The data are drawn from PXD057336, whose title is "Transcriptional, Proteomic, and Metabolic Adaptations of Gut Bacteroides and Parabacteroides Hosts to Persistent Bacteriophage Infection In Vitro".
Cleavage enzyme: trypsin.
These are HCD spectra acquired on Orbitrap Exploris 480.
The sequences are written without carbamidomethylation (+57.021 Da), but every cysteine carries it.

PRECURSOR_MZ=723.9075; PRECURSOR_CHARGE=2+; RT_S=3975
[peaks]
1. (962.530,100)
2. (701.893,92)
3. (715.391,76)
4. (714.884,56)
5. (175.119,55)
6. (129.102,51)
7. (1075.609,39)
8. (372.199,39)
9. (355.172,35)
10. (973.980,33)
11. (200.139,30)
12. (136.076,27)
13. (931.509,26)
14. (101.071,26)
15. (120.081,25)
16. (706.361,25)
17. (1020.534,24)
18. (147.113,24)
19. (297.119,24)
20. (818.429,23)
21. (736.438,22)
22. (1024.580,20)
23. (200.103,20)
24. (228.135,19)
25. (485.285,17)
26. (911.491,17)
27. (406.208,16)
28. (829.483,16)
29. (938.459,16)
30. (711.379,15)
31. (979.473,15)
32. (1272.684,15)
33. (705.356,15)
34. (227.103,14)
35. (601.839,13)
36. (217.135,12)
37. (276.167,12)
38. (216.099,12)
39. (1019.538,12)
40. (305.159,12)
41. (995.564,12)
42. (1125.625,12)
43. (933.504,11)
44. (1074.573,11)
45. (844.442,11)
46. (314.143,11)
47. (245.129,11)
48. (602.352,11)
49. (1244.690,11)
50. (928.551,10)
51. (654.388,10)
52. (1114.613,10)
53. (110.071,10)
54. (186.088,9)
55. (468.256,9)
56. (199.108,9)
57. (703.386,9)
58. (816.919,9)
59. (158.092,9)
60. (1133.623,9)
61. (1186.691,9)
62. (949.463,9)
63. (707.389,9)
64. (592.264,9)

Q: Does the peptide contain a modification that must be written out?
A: No, there is none to report.

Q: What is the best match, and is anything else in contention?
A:
1. TNRIPESIITFR: 0.99

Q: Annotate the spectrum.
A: [(120.081, "immonium F"), (158.092, "y1-NH3"), (175.119, "y1"), (216.099, "b2"), (305.159, "y2-NH3"), (355.172, "b3-NH3"), (372.199, "b3"), (406.208, "y3-NH3"), (468.256, "b4-NH3"), (485.285, "b4"), (711.379, "b6"), (715.391, "precursor-NH3²⁺"), (736.438, "y6"), (911.491, "b8"), (962.530, "y8"), (1024.580, "b9"), (1075.609, "y9"), (1125.625, "b10"), (1272.684, "b11")]

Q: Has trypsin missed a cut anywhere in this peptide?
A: Cleavage was missed after R3, for a total of 1.

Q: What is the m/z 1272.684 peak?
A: At m/z 1272.684: b11, corresponding to the first 11 residues (TNRIPESIITF), charge 1+.

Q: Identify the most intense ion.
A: m/z 962.530 represents y8, namely the last 8 residues (PESIITFR), charge 1+.

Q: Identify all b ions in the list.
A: b2, b3, b4, b6, b8, b9, b10 and b11.